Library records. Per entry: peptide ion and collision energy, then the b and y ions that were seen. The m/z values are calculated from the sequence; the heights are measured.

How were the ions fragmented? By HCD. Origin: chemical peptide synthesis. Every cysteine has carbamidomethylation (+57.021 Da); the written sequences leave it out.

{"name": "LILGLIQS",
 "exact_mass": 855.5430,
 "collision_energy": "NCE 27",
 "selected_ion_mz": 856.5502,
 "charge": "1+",
 "mz": [227.1754, 234.1084, 340.2595, 347.1925, 397.2809, 460.2766, 510.3650, 517.2980, 623.4490, 630.3821, 751.5076],
 "RelativeIntensity": [12, 16, 6, 10, 84, 2, 100, 5, 31, 15, 23],
 "ion": ["b2", "y2", "b3", "y3", "b4", "y4", "b5", "y5", "b6", "y6", "b7"]}

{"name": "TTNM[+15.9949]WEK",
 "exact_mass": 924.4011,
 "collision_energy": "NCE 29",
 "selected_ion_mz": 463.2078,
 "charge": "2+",
 "mz": [147.1128, 203.1026, 276.1554, 412.6840, 462.2347, 609.2701, 723.3130, 824.3607],
 "RelativeIntensity": [47, 45, 16, 12, 25, 23, 100, 33],
 "ion": ["y1", "b2", "y2", "y6++", "y3", "y4", "y5", "y6"]}

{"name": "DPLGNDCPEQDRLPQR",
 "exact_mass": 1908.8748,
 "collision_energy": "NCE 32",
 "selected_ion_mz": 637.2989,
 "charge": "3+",
 "mz": [175.1190, 213.0870, 326.1711, 335.2114, 383.1925, 400.2303, 456.7541, 513.3143, 569.8018, 649.8171, 669.4155, 707.3306, 755.8332, 764.3521, 792.8628, 849.4048],
 "RelativeIntensity": [4, 15, 6, 3, 4, 3, 2, 2, 13, 37, 4, 10, 2, 21, 100, 33],
 "ion": ["y1", "b2", "b3", "y5++", "b4", "y3", "y7++", "y4", "y9++", "y10++", "y5", "y11++", "b13++", "y12++", "y13++", "y14++"]}

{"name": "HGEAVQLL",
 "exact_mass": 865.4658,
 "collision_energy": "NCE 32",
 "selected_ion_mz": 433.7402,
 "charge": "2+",
 "mz": [132.1019, 195.0876, 245.1860, 247.6215, 324.1302, 395.1674, 494.2358, 622.2944, 735.3784],
 "RelativeIntensity": [37, 10, 21, 5, 15, 67, 100, 78, 10],
 "ion": ["y1", "b2", "y2", "b5++", "b3", "b4", "b5", "b6", "b7"]}

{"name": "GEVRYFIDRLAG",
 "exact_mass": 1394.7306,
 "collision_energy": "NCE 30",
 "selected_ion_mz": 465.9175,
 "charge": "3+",
 "mz": [147.0764, 187.0713, 322.6899, 376.6899, 416.2616, 442.2408, 531.2885, 555.8063, 568.7960, 605.3406, 625.3380, 644.3726, 660.8566, 669.8619, 752.3726, 791.4410, 954.5043],
 "RelativeIntensity": [2, 12, 1, 2, 12, 9, 62, 16, 11, 100, 4, 35, 7, 3, 19, 4, 3],
 "ion": ["y2", "b2", "y6++", "b6++", "y4", "b4", "y5", "y9++", "b9++", "y10++", "b10++", "y6", "b11++", "y11++", "b6", "y7", "y8"]}

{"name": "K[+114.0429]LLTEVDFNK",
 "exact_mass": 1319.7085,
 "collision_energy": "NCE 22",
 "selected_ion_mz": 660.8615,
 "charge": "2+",
 "mz": [147.1128, 261.1557, 356.2292, 408.2242, 469.3133, 523.2511, 570.3610, 622.3195, 699.4036, 751.3621, 798.4720, 852.4098, 913.4989, 965.4938, 1060.5674, 1078.5779, 1174.6102],
 "RelativeIntensity": [6, 11, 52, 19, 47, 15, 9, 11, 12, 18, 16, 65, 16, 100, 9, 8, 7],
 "ion": ["y1", "y2", "b2", "y3", "b3", "y4", "b4", "y5", "b5", "y6", "b6", "y7", "b7", "y8", "b8", "y9", "b9"]}

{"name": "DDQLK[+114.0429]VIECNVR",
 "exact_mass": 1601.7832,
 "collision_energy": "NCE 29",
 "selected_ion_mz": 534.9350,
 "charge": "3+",
 "mz": [175.1190, 231.0612, 274.1874, 274.6341, 339.1554, 357.6745, 359.1198, 388.2303, 395.6974, 472.2038, 548.2609, 566.3006, 622.8427, 677.3035, 714.3417, 790.3876, 813.4101, 889.4560, 926.4942],
 "RelativeIntensity": [12, 14, 4, 4, 2, 3, 26, 10, 4, 16, 48, 22, 13, 100, 14, 54, 18, 27, 2],
 "ion": ["y1", "b2", "y2", "y4++", "y5++", "b5++", "b3", "y3", "y6++", "b4", "y4", "y8++", "y9++", "y5", "b5", "y6", "b6", "y7", "b7"]}

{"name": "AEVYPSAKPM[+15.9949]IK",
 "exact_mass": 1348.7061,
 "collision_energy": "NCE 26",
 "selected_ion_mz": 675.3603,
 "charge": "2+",
 "mz": [147.1128, 201.0870, 300.1554, 444.2546, 463.2187, 504.2850, 525.7863, 560.2715, 575.3204, 632.3800, 639.8417, 647.3035, 718.3406, 790.4492, 887.5019, 1050.5652, 1149.6337],
 "RelativeIntensity": [2, 24, 66, 49, 14, 12, 43, 2, 20, 4, 3, 2, 1, 6, 100, 16, 4],
 "ion": ["y1", "b2", "b3", "y8++", "b4", "y4", "y9++", "b5", "y10++", "y5", "y11++", "b6", "b7", "y7", "y8", "y9", "y10"]}

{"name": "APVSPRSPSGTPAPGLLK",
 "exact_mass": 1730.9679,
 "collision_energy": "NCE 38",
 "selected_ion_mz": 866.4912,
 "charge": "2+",
 "mz": [147.1128, 169.0972, 260.1969, 268.1656, 355.1976, 373.2809, 430.3024, 519.2723, 527.3552, 567.7988, 598.3923, 603.3173, 608.3515, 680.3544, 695.4450, 879.4683, 936.4897, 1037.5375, 1134.5902, 1205.6273, 1359.7015, 1377.7849, 1464.8169, 1472.7856, 1563.8854],
 "RelativeIntensity": [35, 33, 41, 100, 8, 5, 9, 8, 67, 5, 3, 10, 9, 3, 6, 3, 9, 48, 11, 58, 18, 6, 4, 4, 4],
 "ion": ["y1", "b2", "y2", "b3", "b4", "y3", "y4", "b11++", "y5", "b12++", "y6", "b13++", "b6", "b15++", "y7", "b9", "b10", "b11", "b12", "b13", "b15", "y14", "y15", "b16", "y16"]}

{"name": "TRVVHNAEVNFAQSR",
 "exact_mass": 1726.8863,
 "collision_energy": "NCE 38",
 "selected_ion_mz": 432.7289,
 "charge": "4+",
 "mz": [175.1190, 258.1561, 262.1510, 297.1795, 354.2010, 357.2245, 389.7196, 390.2096, 454.2408, 456.2929, 461.2467, 503.7751, 560.7965, 593.3518, 608.3151, 634.3307, 707.3947, 722.3580, 778.4318, 907.4744, 1006.5428, 1120.5858],
 "RelativeIntensity": [28, 4, 20, 28, 100, 4, 77, 89, 91, 20, 38, 13, 10, 29, 10, 2, 6, 2, 5, 10, 2, 2],
 "ion": ["y1", "b2", "y2", "b5++", "b6++", "b3", "b7++", "y3", "b8++", "b4", "y4", "b9++", "b10++", "b5", "y5", "b11++", "b6", "y6", "b7", "b8", "b9", "b10"]}